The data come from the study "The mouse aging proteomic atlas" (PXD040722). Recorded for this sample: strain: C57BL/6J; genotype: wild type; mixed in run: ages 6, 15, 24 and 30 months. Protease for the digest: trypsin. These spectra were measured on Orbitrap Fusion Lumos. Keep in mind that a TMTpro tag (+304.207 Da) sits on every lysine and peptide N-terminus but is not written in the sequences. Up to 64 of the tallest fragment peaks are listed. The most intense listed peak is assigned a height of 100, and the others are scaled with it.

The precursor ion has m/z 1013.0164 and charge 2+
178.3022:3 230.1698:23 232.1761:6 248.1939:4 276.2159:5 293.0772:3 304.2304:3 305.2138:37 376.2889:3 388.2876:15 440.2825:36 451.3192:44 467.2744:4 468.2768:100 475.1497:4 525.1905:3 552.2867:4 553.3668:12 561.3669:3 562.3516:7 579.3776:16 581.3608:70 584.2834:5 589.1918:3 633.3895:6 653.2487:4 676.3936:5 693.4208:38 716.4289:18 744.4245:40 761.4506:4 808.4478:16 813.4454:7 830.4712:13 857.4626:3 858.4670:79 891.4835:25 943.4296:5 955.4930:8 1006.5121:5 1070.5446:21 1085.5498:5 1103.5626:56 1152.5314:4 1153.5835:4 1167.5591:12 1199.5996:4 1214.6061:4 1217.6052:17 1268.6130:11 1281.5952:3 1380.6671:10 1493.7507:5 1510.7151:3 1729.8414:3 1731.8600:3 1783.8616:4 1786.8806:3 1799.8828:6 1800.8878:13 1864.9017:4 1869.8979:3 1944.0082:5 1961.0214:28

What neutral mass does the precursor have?
2024.018 Da = 2 × (m/z − 1.00728).

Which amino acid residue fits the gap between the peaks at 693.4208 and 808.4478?
The step is 115.0270; aspartate (D) has residue mass 115.0269 and matches it.

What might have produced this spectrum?
YLYNPDM[Oxidation]DNQK (almost certain, 99%)

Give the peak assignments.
[(305.2138, "cleaved tag"), (440.2825, "a1"), (451.3192, "y1"), (468.2768, "b1"), (475.1497, "int PDM[Oxidation]D"), (552.2867, "y7-CH4SO++"), (553.3668, "a2"), (561.3669, "y2-H2O"), (562.3516, "y2-NH3"), (579.3776, "y2"), (581.3608, "b2"), (584.2834, "y7++"), (589.1918, "int PDM[Oxidation]DN"), (676.3936, "y3-NH3"), (693.4208, "y3"), (716.4289, "a3"), (744.4245, "b3"), (808.4478, "y4"), (830.4712, "a4"), (858.4670, "b4"), (891.4835, "y5-CH4SO"), (1006.5121, "y6-CH4SO"), (1070.5446, "b6"), (1103.5626, "y7-CH4SO"), (1153.5835, "b7-CH4SO"), (1167.5591, "y7"), (1217.6052, "y8-CH4SO"), (1268.6130, "b8-CH4SO"), (1281.5952, "y8"), (1380.6671, "y9-CH4SO"), (1493.7507, "y10-CH4SO"), (1510.7151, "b10-CH4SO")]

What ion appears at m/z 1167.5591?
Identity of m/z 1167.5591: y7 - the last 7 residues (PDMDNQK), charge 1+.

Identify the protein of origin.
Ecto-ADP-ribosyltransferase 3 (Art3, Q8R2G4), residues 277 to 287.

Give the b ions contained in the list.
b1, b2, b3, b4 and b6.

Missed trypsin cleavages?
None present.